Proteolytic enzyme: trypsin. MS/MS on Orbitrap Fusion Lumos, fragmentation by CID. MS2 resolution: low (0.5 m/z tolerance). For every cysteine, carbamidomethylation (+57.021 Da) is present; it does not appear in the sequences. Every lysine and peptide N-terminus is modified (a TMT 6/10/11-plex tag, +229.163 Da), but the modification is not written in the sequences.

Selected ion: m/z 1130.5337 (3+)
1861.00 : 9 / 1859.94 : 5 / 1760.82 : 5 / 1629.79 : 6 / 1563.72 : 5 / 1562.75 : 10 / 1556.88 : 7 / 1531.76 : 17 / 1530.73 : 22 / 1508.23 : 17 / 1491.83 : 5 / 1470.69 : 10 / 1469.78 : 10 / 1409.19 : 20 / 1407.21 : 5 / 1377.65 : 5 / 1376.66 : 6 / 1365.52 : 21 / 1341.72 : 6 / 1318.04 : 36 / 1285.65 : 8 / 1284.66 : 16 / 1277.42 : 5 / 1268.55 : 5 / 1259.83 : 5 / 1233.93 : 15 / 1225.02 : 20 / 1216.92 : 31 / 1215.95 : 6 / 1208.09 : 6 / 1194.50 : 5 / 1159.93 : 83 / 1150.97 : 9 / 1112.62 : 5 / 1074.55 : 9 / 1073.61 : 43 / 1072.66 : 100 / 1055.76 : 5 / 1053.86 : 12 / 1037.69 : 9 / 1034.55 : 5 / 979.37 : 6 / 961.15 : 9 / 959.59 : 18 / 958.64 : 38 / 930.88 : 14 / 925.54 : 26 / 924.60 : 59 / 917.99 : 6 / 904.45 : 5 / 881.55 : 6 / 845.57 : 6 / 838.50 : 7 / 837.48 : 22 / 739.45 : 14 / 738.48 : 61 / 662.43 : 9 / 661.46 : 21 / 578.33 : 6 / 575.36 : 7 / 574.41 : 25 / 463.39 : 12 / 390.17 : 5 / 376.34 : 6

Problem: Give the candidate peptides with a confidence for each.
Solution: CLASPSLNPGNESGFVDMCSLSVCDSK 0.99

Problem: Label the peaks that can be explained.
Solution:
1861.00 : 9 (?) / 1859.94 : 5 (b16) / 1760.82 : 5 (b15) / 1629.79 : 6 (y12) / 1563.72 : 5 (?) / 1562.75 : 10 (?) / 1556.88 : 7 (b13) / 1531.76 : 17 (y11 iso1) / 1530.73 : 22 (y11) / 1508.23 : 17 (?) / 1491.83 : 5 (y26-H2O++) / 1470.69 : 10 (b12 iso1) / 1469.78 : 10 (b12) / 1409.19 : 20 (?) / 1407.21 : 5 (?) / 1377.65 : 5 (?) / 1376.66 : 6 (?) / 1365.52 : 21 (y23++) / 1341.72 : 6 (?) / 1318.04 : 36 (b23-H2O++) / 1285.65 : 8 (y9 iso1) / 1284.66 : 16 (y9) / 1277.42 : 5 (b22++) / 1268.55 : 5 (?) / 1259.83 : 5 (?) / 1233.93 : 15 (b21++) / 1225.02 : 20 (?) / 1216.92 : 31 (y20++) / 1215.95 : 6 (?) / 1208.09 : 6 (?) / 1194.50 : 5 (?) / 1159.93 : 83 (y19++) / 1150.97 : 9 (?) / 1112.62 : 5 (?) / 1074.55 : 9 (?) / 1073.61 : 43 (b8 iso1) / 1072.66 : 100 (b8) / 1055.76 : 5 (b8-NH3) / 1053.86 : 12 (b18++) / 1037.69 : 9 (y7) / 1034.55 : 5 (?) / 979.37 : 6 (?) / 961.15 : 9 (y15++) / 959.59 : 18 (b7 iso1) / 958.64 : 38 (b7) / 930.88 : 14 (b16++) / 925.54 : 26 (y6 iso1) / 924.60 : 59 (y6) / 917.99 : 6 (?) / 904.45 : 5 (?) / 881.55 : 6 (?) / 845.57 : 6 (b6) / 838.50 : 7 (y5 iso1) / 837.48 : 22 (y5) / 739.45 : 14 (y4 iso1) / 738.48 : 61 (y4) / 662.43 : 9 (b4 iso1) / 661.46 : 21 (b4) / 578.33 : 6 (y3) / 575.36 : 7 (b3 iso1) / 574.41 : 25 (b3) / 463.39 : 12 (y2) / 390.17 : 5 (b1) / 376.34 : 6 (y1)

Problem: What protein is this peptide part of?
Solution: Chromodomain-helicase-DNA-binding protein 6 (CHD6, Q8TD26), residues 1809 to 1835.

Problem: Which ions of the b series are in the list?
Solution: b1, b3, b4, b6, b7, b8, b12, b13, b15, b16, b18, b21 and b22.

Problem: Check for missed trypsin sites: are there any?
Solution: No site was missed.